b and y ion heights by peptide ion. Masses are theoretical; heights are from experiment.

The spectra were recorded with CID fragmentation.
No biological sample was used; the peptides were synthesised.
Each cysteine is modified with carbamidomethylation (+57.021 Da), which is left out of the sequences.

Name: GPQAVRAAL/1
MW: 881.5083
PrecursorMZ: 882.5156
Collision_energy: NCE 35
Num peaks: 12
274.176 7 y_3
283.140 46 b_3
354.177 213 b_4
430.277 147 y_4
453.246 288 b_5
529.346 110 y_5
600.383 263 y_6
609.347 999 b_6
680.384 255 b_7
728.441 131 y_7
751.421 576 b_8
825.494 95 y_8

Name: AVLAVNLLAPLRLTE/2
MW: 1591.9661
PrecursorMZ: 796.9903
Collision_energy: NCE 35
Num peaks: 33
249.108 15 y_2
284.197 27 b_3
355.234 54 b_4
362.192 9 y_3
400.237 2 y_7^2
454.302 70 b_5
513.321 3 y_9^2
518.293 91 y_4
568.345 56 b_6
570.343 10 y_10^2
616.398 62 b_12^2
619.877 21 y_11^2
631.377 97 y_5
655.396 36 y_12^2
672.940 84 b_13^2
681.429 152 b_7
711.938 118 y_13^2
723.464 227 b_14^2
728.430 999 y_6
761.472 21 y_14^2
799.467 10 y_7
865.551 506 b_9
912.551 313 y_8
962.603 7 b_10
1025.635 222 y_9
1075.687 53 b_11
1139.678 195 y_10
1231.788 61 b_12
1238.747 63 y_11
1309.784 27 y_12
1344.873 82 b_13
1422.868 7 y_13
1445.920 7 b_14

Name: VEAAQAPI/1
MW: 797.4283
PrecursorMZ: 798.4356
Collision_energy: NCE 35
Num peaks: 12
229.118 7 b_2
229.155 7 y_2
300.155 51 b_3
300.192 51 y_3
371.193 61 b_4
428.250 21 y_4
499.251 112 b_5
499.287 112 y_5
570.288 999 b_6
570.325 999 y_6
667.341 51 b_7
699.367 1 y_7

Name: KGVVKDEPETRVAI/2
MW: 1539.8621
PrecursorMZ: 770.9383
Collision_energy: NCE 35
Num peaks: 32
285.192 94 b_3
302.207 9 y_3
384.261 281 b_4
393.229 8 y_7^2
427.243 5 b_8^2
458.309 38 y_4
512.355 254 b_5
515.264 22 y_9^2
542.288 17 b_10^2
559.356 755 y_5
579.312 87 y_10^2
620.338 137 b_11^2
627.382 905 b_6
669.872 189 b_12^2
678.380 108 y_12^2
688.399 53 y_6
705.391 599 b_13^2
706.891 687 y_13^2
756.425 360 b_7
785.452 999 y_7
853.478 18 b_8
914.494 995 y_8
982.520 461 b_9
1029.521 950 y_9
1083.568 21 b_10
1157.616 529 y_10
1239.669 10 b_11
1256.684 227 y_11
1338.738 9 b_12
1355.753 14 y_12
1409.775 1 b_13
1412.774 48 y_13

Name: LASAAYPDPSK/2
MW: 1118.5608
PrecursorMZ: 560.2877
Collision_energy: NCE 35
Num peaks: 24
185.128 145 b_2
234.145 6 y_2
272.142 58 y_5^2
272.160 58 b_3
331.198 301 y_3
343.198 100 b_4
353.674 6 y_6^2
389.193 14 y_7^2
414.235 400 b_5
424.711 1 y_8^2
446.225 68 y_4
468.227 211 y_9^2
503.746 16 y_10^2
543.277 999 y_5
577.298 313 b_6
674.351 27 b_7
706.341 996 y_6
777.378 577 y_7
789.378 221 b_8
848.415 158 y_8
886.430 10 b_9
935.447 755 y_9
973.463 28 b_10
1006.484 43 y_10

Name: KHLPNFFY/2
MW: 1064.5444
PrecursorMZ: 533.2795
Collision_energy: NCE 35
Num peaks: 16
182.081 965 y_1
266.161 73 b_2
329.150 211 y_2
369.208 105 b_6^2
379.245 578 b_3
442.742 999 b_7^2
469.232 150 y_7^2
476.218 279 y_3
476.298 279 b_4
590.261 157 y_4
590.341 157 b_5
687.314 610 y_5
737.409 192 b_6
800.398 180 y_6
884.478 542 b_7
937.457 90 y_7

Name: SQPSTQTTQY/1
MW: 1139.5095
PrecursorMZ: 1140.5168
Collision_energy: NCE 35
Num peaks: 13
400.183 1 b_4
411.187 1 y_3
501.230 3 b_5
512.235 3 y_4
629.289 44 b_6
640.294 26 y_5
730.337 34 b_7
741.341 24 y_6
828.373 3 y_7
831.384 65 b_8
925.426 999 y_8
959.443 160 b_9
1053.485 2 y_9

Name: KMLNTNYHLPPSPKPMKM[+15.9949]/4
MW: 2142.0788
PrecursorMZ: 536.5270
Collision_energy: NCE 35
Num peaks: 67
166.053 64 y_1
187.117 2 b_3^2
213.098 23 y_3^2
217.450 49 y_5^3
244.138 20 b_4^2
260.143 16 b_2
261.624 36 y_4^2
294.148 24 y_2
311.163 14 y_8^3
343.514 32 y_9^3
372.527 50 b_9^3
373.227 48 b_3
374.198 73 y_6^2
381.208 36 y_10^3
404.878 31 b_10^3
417.714 42 y_7^2
425.189 56 y_3
426.895 98 y_11^3
433.215 39 b_7^2
437.229 31 b_11^3
466.240 68 b_12^3
466.241 68 y_8^2
481.249 70 y_12^3
487.270 173 b_4
498.590 59 b_13^3
501.745 216 b_8^2
514.767 999 y_9^2
519.263 296 y_13^3
522.241 504 y_4
541.289 18 b_14^3
552.946 49 y_14^3
558.287 310 b_9^2
571.309 183 y_10^2
573.640 188 b_15^3
588.317 41 b_5
590.960 101 y_15^3
606.813 167 b_10^2
617.320 75 b_16^3
628.655 523 y_16^3
639.839 101 y_11^2
650.336 72 y_5
655.340 52 b_11^2
660.018 202 b_17^3
672.335 869 y_17^3
698.856 113 b_12^2
702.360 67 b_6
721.370 336 y_12^2
747.382 107 b_13^2
747.389 107 y_6
778.392 76 y_13^2
811.430 45 b_14^2
828.915 66 y_14^2
834.421 28 y_7
865.424 81 b_7
885.937 151 y_15^2
925.476 17 b_16^2
931.474 39 y_8
942.479 61 y_16^2
989.524 10 b_17^2
1002.483 32 b_8
1028.527 55 y_9
1115.567 95 b_9
1141.611 1 y_10
1212.619 1 b_10
1278.670 1 y_11
1309.672 1 b_11
1396.704 1 b_12

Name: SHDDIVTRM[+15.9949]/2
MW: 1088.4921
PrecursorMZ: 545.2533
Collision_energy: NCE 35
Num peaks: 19
166.053 58 y_1
225.098 641 b_2
228.080 4 b_4^2
322.154 181 y_2
340.125 195 b_3
384.680 1 b_7^2
423.202 290 y_3
433.208 4 y_7^2
455.152 278 b_4
462.730 428 b_8^2
501.737 332 y_8^2
522.270 507 y_4
568.236 258 b_5
635.354 212 y_5
667.305 272 b_6
750.381 380 y_6
768.352 44 b_7
865.408 999 y_7
924.453 165 b_8